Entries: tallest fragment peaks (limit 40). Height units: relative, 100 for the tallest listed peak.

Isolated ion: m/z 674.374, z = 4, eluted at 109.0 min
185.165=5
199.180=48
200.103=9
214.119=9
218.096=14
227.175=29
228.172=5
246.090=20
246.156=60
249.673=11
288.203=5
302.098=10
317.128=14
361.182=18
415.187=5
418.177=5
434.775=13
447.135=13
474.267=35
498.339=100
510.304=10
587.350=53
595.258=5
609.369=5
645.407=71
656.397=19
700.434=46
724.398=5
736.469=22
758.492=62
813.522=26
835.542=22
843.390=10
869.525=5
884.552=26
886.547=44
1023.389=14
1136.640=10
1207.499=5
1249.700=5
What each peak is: {"y2 +LR": 288.203, "y4 +PL": 498.339, "y4++": 249.673, "y5 +F": 645.407, "y6 +L": 758.492, "y7 +Q": 886.547, "b2 +LI": 227.175, "b7": 736.469, "b8 +V": 835.542, "b11 +N[Deamidated]GE": 1136.640, "b12 +L": 1249.700, "y7-NH3": 869.525, "b14-H2O++": 724.398, "a2": 199.180, "internal-VK": 228.172, "internal-N[Deamidated]GE": 302.098, "internal-SEDD": 447.135}
Match: LIVKPNAVN[Deamidated]GELSEDDIQLFPLLR, 80%

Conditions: Taxonomy: Escherichia coli. Conditions of this sample: strain: K-12; material: cell pellet; medium: M9 minimal medium with glucose. Enzyme used for proteolysis: trypsin. Acquisition details: instrument Q Exactive Plus, fragmentation HCD.